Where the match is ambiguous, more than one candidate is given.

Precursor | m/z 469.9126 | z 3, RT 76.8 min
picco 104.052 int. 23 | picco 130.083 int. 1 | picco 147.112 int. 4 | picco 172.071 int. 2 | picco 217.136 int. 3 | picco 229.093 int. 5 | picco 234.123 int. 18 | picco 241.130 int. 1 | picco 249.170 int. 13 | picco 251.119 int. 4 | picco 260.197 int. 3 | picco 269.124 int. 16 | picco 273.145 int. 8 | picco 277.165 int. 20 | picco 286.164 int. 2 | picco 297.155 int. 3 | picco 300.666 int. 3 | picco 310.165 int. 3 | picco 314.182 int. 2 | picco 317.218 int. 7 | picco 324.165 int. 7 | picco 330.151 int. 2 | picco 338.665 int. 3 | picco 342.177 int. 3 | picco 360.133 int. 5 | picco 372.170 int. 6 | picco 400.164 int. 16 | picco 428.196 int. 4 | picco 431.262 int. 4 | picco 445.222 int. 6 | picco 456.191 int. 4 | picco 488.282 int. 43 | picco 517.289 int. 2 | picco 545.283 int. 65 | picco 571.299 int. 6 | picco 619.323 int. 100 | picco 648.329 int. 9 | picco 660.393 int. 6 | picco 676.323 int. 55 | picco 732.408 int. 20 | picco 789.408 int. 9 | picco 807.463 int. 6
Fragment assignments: 147.11 (y1 +K), 260.20 (y2 +L), 317.22 (y3 +G), 431.26 (y4 +N), 488.28 (y5 +G), 619.32 (y6 +M), 310.17 (y6^2), 732.41 (y7 +L), 277.17 (b2 +(+26.02)-IH), 545.28 (b5 +PGN), 273.15 (b5^2), 676.32 (b6 +M), 338.67 (b6^2), 789.41 (b7 +L), 130.08 (b2-18^2), 330.15 (b6-17^2), 249.17 (a2), 517.29 (a5), 648.33 (a6), 172.07 (internal GN), 229.09 (internal GNG), 269.12 (internal PGN), 342.18 (internal GNGL), 360.13 (internal MGNG), 400.16 (internal PGNM), 104.05 (immonium M)
Peptide: (+26.02)-IHPGNMLMGNGLK
Estimated confidence: 0.90
Modified residues: an acetaldehyde adduct on the N-terminus | Precursor error: -0.2 ppm | Matched intensity: 84% | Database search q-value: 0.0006 | Precursor neutral mass: 1406.716 Da | Residues whose order the peaks leave open: I1-H2, P3-N5

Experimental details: The sample originates from Paramecium triaurelia. Recorded for this sample: strain: 51; material: whole cells; time: about 1.5 h before onset of autogamy; extract: anti-FLAG immunoprecipitation. Protease used: trypsin. The measurements were made on LTQ Orbitrap Elite.